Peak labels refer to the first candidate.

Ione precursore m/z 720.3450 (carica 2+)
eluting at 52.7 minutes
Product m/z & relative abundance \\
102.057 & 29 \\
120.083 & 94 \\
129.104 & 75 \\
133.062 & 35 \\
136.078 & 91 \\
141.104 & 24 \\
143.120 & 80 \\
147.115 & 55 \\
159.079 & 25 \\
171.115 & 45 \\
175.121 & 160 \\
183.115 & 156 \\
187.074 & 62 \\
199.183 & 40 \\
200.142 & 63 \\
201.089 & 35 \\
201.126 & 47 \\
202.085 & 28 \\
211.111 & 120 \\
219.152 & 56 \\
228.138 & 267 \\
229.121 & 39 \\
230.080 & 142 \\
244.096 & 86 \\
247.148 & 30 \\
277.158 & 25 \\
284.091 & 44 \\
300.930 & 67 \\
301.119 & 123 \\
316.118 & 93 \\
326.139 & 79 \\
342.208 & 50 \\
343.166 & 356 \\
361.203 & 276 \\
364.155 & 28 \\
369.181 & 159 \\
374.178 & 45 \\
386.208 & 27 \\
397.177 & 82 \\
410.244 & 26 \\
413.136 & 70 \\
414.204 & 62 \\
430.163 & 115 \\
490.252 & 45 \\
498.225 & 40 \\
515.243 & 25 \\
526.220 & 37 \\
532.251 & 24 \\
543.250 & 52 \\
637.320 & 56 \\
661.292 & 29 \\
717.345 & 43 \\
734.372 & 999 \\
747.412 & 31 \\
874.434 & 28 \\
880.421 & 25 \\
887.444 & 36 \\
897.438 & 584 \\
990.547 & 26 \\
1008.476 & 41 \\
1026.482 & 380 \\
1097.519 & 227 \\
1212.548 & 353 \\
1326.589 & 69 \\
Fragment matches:
- imm(E), 102.057
- imm(F), 120.083
- imm(Y), 136.078
- internal-DA-28, 159.079
- y(1), 175.121
- internal-DA, 187.074
- a(2), 200.142
- internal-AE, 201.089
- internal-ND-28, 202.085
- b(2)-17, 211.111
- b(2), 228.138
- internal-ND, 230.080
- internal-NDA, 301.119
- internal-DAE, 316.118
- b(3)-17, 326.139
- b(3), 343.166
- y(2), 361.203
- internal-AEY, 364.155
- internal-PFE, 374.178
- a(4), 386.208
- b(4)-17, 397.177
- b(4), 414.204
- internal-NDAE, 430.163
- y(3), 490.252
- b(5)-17, 526.220
- b(5), 543.250
- y(4), 637.320
- y(5)-17, 717.345
- y(5), 734.372
- y(6), 897.438
- y(7)-18, 1008.476
- y(7), 1026.482
- y(8), 1097.519
- y(9), 1212.548
- y(10), 1326.589
Candidate: LNDAEYPFEWR
Confidence: 99%
Modified residues: none
Elemental formula: C67H90N16O20
Measured neutral mass: 1438.675 Da

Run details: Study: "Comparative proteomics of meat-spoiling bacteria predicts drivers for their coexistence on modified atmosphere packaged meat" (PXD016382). Conditions of this sample: material: bacterial cells; medium: meat simulation medium; time: exponential growth phase. The digesting enzyme was trypsin. Data were collected with HCD fragmentation on Q Exactive HF-X.